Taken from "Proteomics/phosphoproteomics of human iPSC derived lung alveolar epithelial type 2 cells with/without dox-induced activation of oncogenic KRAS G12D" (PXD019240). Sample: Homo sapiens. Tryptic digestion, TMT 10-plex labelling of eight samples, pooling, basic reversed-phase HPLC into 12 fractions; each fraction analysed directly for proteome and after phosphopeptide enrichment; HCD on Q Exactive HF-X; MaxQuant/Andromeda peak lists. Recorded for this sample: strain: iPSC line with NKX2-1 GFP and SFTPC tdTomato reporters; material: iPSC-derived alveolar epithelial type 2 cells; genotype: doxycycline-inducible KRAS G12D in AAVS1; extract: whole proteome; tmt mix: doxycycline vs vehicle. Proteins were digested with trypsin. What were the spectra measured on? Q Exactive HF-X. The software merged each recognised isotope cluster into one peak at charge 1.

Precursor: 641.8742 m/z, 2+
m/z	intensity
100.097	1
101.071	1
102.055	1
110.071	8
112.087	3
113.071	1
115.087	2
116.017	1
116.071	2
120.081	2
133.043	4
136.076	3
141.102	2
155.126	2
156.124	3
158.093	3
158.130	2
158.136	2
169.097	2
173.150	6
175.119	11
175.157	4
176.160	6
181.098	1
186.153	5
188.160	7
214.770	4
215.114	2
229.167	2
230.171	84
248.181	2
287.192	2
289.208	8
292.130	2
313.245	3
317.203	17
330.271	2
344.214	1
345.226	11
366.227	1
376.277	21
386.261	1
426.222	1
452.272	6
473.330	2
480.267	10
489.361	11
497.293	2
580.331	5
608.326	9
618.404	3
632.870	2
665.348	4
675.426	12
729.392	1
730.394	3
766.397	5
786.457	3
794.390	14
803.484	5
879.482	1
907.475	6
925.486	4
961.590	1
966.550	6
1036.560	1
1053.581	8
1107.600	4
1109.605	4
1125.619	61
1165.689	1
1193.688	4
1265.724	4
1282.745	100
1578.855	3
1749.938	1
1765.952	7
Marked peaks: 376.277 (y1), 489.361 (y2), 618.404 (y3), 675.426 (y4), 803.484 (y5), 966.550 (y6), 317.203 (b1), 480.267 (b2), 608.326 (b3), 665.348 (b4), 794.390 (b5), 907.475 (b6), 786.457 (y5-NH3), 289.208 (a1), 452.272 (a2), 580.331 (a3), 766.397 (a5), 879.482 (a6), 632.870 (parent-H2O^2+), 1282.745 (parent), 101.071 (imm(Q)), 102.055 (imm(E)), 136.076 (imm(Y)), 230.171 (cleaved tag)
Candidates:
- [TMT6plex]-SYQGELK[TMT6plex]: 0.99
Mods: a TMT 6/10/11-plex tag on the N-terminus and a TMT 6/10/11-plex tag on K7
Elemental formula: C52[13C]8H97N11[15N]2O17
Precursor mass error: +0.3 ppm
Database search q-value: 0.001
Protein: Elongation factor G, mitochondrial (GFM1, Q96RP9)
Position in protein: 373-379
Protein's organism: Homo sapiens
Stretches of unproven order: none